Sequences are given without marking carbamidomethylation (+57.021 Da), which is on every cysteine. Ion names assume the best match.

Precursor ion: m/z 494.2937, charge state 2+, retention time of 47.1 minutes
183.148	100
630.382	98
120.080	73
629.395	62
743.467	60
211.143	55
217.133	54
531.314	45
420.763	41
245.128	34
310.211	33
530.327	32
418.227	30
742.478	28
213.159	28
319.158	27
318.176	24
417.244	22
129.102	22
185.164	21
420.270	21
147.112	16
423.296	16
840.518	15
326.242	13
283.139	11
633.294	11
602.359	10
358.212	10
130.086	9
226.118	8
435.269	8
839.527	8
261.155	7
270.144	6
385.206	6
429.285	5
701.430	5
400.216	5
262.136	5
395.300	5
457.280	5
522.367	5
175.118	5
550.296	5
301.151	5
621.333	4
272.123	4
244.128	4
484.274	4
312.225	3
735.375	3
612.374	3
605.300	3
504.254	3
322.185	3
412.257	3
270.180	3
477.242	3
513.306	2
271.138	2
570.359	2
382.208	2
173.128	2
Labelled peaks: {"internal PI-CO": 183.148, "y6": 630.382, "Imm-F": 120.080, "y7": 743.467, "internal PI": 211.143, "a2": 217.133, "y5": 531.314, "y8++": 420.763, "b2": 245.128, "internal PIV": 310.211, "y4": 418.227, "internal IV": 213.159, "y3": 319.158, "y1-H2O": 129.102, "internal IV-CO": 185.164, "y1": 147.112, "internal PIVL": 423.296, "y8": 840.518, "internal IVL": 326.242, "b3": 358.212, "y1-NH3": 130.086, "internal LVGN[Deamidated]": 385.206, "a4": 429.285, "y4-H2O": 400.216, "y2": 262.136, "b4": 457.280, "internal PIVLV": 522.367, "y3-H2O": 301.151, "internal VGN[Deamidated]": 272.123, "y2-H2O": 244.128, "internal VLV": 312.225, "internal LVG": 270.180, "b5": 570.359}
Peptide: FPIVLVGN[Deamidated]K (99%)
Formula: C48H78N10O12; Theoretical neutral mass: 986.5801 Da; Error: -7.3 ppm; Source protein: GTP-binding protein Di-Ras3 (DIRAS3, O95661); Organism: Homo sapiens; Residues whose order the peaks leave open: none

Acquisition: Origin (species): Homo sapiens. The proteins underwent trypsin digestion. The peptide ions were fragmented by HCD.